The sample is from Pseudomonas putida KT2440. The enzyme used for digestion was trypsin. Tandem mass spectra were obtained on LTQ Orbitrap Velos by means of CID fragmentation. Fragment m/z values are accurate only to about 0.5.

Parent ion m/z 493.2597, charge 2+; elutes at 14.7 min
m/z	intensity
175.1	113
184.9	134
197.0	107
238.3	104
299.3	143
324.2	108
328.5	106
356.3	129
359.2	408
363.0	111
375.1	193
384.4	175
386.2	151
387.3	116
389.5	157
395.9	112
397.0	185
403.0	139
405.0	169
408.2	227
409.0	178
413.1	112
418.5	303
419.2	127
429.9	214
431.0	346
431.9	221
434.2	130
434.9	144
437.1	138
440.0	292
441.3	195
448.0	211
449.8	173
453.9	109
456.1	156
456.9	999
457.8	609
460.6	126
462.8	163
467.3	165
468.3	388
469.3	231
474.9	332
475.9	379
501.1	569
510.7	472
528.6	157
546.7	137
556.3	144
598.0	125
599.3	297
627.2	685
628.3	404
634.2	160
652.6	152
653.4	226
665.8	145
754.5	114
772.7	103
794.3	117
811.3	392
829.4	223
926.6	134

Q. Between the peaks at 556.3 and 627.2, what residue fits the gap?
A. Taking the difference yields 70.9, in agreement with alanine (A), residue mass 71.0.

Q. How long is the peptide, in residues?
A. Peptide length = 10 residues.

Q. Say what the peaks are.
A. 175.1 y1, 359.2 y3, 501.1 y5, 829.4 y9, 356.3 b4, 556.3 b6, 627.2 b7, 811.3 b9, 413.1 y4-NH3, 197.0 b2-NH3, 794.3 b9-NH3

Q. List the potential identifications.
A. RGAAEAAPSR 99%

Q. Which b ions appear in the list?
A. b4, b6, b7 and b9.

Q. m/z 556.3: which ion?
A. The annotation at m/z 556.3 is b6, which stands for the first 6 residues (RGAAEA), charge 1+.